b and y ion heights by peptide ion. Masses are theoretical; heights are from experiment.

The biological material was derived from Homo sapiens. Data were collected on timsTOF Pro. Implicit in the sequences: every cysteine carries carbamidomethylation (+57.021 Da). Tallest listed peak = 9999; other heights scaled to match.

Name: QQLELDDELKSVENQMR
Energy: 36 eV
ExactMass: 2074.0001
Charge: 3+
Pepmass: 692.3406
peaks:
1. x: 496.253 h: 9999 ion: y8 2+
2. x: 617.316 h: 7778 ion: y10 2+
3. x: 674.830 h: 4841 ion: y11 2+
4. x: 677.304 h: 4206 ion: y5
5. x: 776.372 h: 4047 ion: y6
6. x: 788.885 h: 5395 ion: y13 2+
7. x: 853.407 h: 7538 ion: y14 2+
8. x: 863.404 h: 6269 ion: y7
9. x: 909.949 h: 6825 ion: y15 2+
10. x: 991.499 h: 5873 ion: y8
11. x: 1104.583 h: 714 ion: y9

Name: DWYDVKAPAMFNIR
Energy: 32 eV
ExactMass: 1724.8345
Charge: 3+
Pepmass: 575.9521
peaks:
1. x: 302.114 h: 3681 ion: b2
2. x: 402.246 h: 5703 ion: y3
3. x: 424.726 h: 5703 ion: y7 2+
4. x: 439.706 h: 6811 ion: b7 2+
5. x: 524.292 h: 8896 ion: y9 2+
6. x: 549.314 h: 6747 ion: y4
7. x: 573.826 h: 6381 ion: y10 2+
8. x: 580.204 h: 8344 ion: b4
9. x: 631.340 h: 4907 ion: y11 2+
10. x: 679.272 h: 3130 ion: b5
11. x: 680.355 h: 3313 ion: y5
12. x: 712.871 h: 6132 ion: y12 2+
13. x: 751.392 h: 2147 ion: y6
14. x: 848.445 h: 9999 ion: y7
15. x: 878.404 h: 1227 ion: b7
16. x: 919.482 h: 3620 ion: y8
17. x: 975.457 h: 1656 ion: b8
18. x: 1046.494 h: 3496 ion: b9
19. x: 1047.577 h: 5522 ion: y9

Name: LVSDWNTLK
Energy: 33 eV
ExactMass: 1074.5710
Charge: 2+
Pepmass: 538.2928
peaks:
1. x: 475.287 h: 3596 ion: y4
2. x: 661.367 h: 6401 ion: y5
3. x: 776.394 h: 6752 ion: y6
4. x: 816.389 h: 3596 ion: b7
5. x: 863.426 h: 9999 ion: y7
6. x: 962.494 h: 5351 ion: y8

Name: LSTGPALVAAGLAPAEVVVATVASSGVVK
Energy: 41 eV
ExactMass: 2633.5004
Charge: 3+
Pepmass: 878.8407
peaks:
1. x: 345.250 h: 4221 ion: y3
2. x: 489.303 h: 6667 ion: y5
3. x: 576.335 h: 9000 ion: y6
4. x: 640.366 h: 9999 ion: b7
5. x: 647.372 h: 6443 ion: y7
6. x: 739.435 h: 8441 ion: b8
7. x: 746.441 h: 9558 ion: y8
8. x: 810.472 h: 8001 ion: b9
9. x: 847.488 h: 6443 ion: y9
10. x: 881.509 h: 6667 ion: b10
11. x: 918.525 h: 4111 ion: y10
12. x: 1017.594 h: 8111 ion: y11
13. x: 1051.615 h: 5778 ion: b12
14. x: 1116.662 h: 7777 ion: y12
15. x: 1122.652 h: 2555 ion: b13

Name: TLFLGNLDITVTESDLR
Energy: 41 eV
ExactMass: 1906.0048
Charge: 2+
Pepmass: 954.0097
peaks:
1. x: 362.207 h: 9999 ion: b3
2. x: 490.262 h: 6118 ion: y4
3. x: 532.313 h: 7084 ion: b5
4. x: 619.305 h: 7768 ion: y5
5. x: 646.356 h: 8251 ion: b6
6. x: 720.352 h: 5727 ion: y6
7. x: 759.440 h: 6699 ion: b7
8. x: 819.421 h: 6894 ion: y7
9. x: 874.467 h: 8446 ion: b8
10. x: 920.468 h: 8832 ion: y8
11. x: 987.551 h: 3496 ion: b9
12. x: 1033.552 h: 5434 ion: y9
13. x: 1148.579 h: 7670 ion: y10
14. x: 1432.728 h: 2136 ion: y13